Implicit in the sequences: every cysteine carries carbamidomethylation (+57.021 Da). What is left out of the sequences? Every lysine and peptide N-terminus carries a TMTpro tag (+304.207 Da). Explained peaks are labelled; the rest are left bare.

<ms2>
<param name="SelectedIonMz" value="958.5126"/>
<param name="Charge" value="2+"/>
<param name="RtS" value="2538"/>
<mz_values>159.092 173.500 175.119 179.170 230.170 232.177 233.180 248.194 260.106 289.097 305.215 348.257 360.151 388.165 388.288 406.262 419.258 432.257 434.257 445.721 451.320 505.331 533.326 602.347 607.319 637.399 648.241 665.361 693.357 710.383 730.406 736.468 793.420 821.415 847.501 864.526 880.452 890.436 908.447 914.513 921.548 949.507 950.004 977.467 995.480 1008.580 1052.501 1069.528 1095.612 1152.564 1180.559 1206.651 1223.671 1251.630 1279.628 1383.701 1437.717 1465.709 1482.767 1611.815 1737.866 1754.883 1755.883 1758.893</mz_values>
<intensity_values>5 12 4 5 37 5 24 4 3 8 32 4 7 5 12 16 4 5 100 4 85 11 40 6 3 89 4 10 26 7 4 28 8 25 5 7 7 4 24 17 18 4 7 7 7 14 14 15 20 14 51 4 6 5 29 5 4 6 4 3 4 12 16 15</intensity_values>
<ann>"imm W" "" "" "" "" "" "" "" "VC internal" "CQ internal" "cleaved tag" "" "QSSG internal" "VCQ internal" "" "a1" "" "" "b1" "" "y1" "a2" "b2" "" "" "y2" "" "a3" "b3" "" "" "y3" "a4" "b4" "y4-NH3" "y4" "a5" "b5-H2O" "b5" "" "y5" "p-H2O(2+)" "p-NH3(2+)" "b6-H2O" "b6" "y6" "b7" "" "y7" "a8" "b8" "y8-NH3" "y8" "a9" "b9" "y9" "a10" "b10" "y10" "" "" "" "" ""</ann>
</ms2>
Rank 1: EVCQSSGQVWK
Est. probability: 99%
Modifications: only the fixed ones | Elemental formula: C71[13C]14H136N18[15N]4O25S | Mass error: -0.6 ppm | Cleavages seen: 10 of 10 | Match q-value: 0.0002 | Taxon: Rattus norvegicus | Stretches of unproven order: none

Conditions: Derived from Rattus norvegicus. Recorded for this sample: material: whole brain. The digestion used trypsin. Instrument and fragmentation method: Orbitrap Fusion, HCD.